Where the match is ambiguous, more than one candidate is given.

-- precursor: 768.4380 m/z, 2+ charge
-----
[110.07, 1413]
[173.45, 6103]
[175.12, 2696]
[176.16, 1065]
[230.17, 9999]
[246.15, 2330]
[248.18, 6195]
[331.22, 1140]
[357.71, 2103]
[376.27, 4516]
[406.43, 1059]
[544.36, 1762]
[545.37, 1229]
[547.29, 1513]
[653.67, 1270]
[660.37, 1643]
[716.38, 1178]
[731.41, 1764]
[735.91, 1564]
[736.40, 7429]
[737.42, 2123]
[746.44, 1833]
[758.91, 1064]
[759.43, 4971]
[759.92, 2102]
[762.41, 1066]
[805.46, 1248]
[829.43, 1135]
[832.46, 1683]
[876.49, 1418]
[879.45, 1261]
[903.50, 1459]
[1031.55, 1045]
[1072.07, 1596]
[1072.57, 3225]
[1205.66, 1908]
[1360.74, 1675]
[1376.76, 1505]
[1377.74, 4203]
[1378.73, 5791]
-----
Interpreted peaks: 376.27 y1, 805.46 y5, 876.49 y6, 1205.66 y9, 331.22 b1, 547.29 b3, 660.37 b4, 731.41 b5, 832.46 b6, 903.50 b7, 1031.55 b8, 759.43 p-H2O^2+, 759.92 p-NH3^2+, 230.17 tag ion
Peptide candidates:
#1 [+229.1629]-TSELATAQEK[+229.1629]: secure, 99%
Mods: a TMT 6/10/11-plex tag on the N-terminus and a TMT 6/10/11-plex tag on K10 | Elemental formula: C60[13C]8H116N14[15N]2O23 | Calculated mass: 1534.8608 Da | Precursor error: +0.4 ppm | Matched intensity: 36% | Cleavages seen: 8 of 9 | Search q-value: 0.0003

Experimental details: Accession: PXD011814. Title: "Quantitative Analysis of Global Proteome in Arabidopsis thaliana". In terms of species, the sample is from Arabidopsis thaliana. Conditions of this sample: material: seedling. Digestion: trypsin. Setup: Q Exactive, HCD.